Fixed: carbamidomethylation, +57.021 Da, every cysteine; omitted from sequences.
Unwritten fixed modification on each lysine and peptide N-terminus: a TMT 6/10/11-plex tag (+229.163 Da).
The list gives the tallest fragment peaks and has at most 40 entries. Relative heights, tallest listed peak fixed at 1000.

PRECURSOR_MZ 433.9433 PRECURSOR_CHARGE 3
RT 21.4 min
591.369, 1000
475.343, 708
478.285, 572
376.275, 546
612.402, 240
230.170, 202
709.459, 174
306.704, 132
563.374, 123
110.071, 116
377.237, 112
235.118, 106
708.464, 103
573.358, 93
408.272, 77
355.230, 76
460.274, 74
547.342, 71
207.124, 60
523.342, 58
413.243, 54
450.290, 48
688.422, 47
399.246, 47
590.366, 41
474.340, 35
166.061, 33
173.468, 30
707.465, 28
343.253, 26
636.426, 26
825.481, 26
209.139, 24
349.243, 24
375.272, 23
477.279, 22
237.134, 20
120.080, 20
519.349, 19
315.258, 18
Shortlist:
1. FTLPHVK (confidence 99%)
Backbone bonds with an ion: 6 of 6
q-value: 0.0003
Organism: Chaetomium thermophilum
Interpreted peaks: 591.369 is b3 | 475.343 is y2 | 478.285 is b2 | 376.275 is y1 | 612.402 is y3 | 230.170 is intact tag | 709.459 is y4 | 306.704 is y3^2+ | 563.374 is a3 | 110.071 is imm. H | 377.237 is b1 | 235.118 is internal-PH | 573.358 is b3-H2O | 355.230 is y4^2+ | 460.274 is b2-H2O | 207.124 is internal-PH-CO | 413.243 is b5^2+ | 450.290 is a2 | 688.422 is b4 | 825.481 is b5 | 209.139 is internal-HV-CO | 349.243 is a1 | 237.134 is internal-HV | 120.080 is imm. F

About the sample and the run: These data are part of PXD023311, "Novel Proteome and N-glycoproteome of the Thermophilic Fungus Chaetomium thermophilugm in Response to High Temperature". The analysed material came from Thermochaetoides thermophila. Sample conditions: strain: CGMCC 3.17990; material: mycelium; medium: CCM medium; time: 3 days growth; temperature: 30, 50 and 55 °C mixed in one TMT set; fraction: 12. Proteins were proteolysed with trypsin. Tandem mass spectra were obtained on Q Exactive Plus by means of HCD fragmentation.